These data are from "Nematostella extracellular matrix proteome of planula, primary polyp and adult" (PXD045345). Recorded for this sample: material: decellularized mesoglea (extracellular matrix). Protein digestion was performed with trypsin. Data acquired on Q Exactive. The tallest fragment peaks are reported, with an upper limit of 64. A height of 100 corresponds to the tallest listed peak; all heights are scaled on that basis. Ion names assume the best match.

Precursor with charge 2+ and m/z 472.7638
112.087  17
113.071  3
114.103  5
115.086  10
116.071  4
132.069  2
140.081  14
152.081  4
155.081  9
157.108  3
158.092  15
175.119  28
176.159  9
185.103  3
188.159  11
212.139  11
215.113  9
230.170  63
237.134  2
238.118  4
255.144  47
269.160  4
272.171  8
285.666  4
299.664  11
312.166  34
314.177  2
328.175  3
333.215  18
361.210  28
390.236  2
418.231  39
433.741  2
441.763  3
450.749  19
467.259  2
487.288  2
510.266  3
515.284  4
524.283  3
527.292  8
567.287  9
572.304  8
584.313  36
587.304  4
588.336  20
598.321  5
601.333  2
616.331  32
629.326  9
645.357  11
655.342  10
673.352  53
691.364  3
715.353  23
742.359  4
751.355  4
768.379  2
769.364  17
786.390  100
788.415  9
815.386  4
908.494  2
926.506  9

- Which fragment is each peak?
  175.12 y1 +R, 272.17 y2 +P, 527.29 y5 +PTG, 584.31 y6 +G, 361.21 b1 +[TMT6plex]-M, 418.23 b2 +G, 515.28 b3 +P, 616.33 b4 +T, 673.35 b5 +G, 157.11 y1-H2O, 158.09 y1-NH3, 255.14 y2-NH3, 312.17 y3-NH3, 510.27 y5-NH3, 567.29 y6-NH3, 598.32 b4-H2O, 655.34 b5-H2O, 333.22 a1, 390.24 a2, 487.29 a3, 588.34 a4, 645.36 a5, 155.08 GP internal, 112.09 imm. R-NH3, 230.17 intact tag

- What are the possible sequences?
  #1 [TMT6plex]-MGPTGPR (prob. 0.99)

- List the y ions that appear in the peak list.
  y1, y2, y5 and y6.

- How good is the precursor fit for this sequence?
  Calculation gives m/z 472.7629, hence an error of +1.9 ppm.

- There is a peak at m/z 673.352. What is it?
  The peak at m/z 673.352 belongs to b5, i.e. the first 5 residues (MGPTG), charge 1+.

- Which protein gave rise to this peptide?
  Fibrillar collagen NC1 domain-containing protein (NEMVEDRAFT_v1g240903, A7RV65), residues 593 to 599.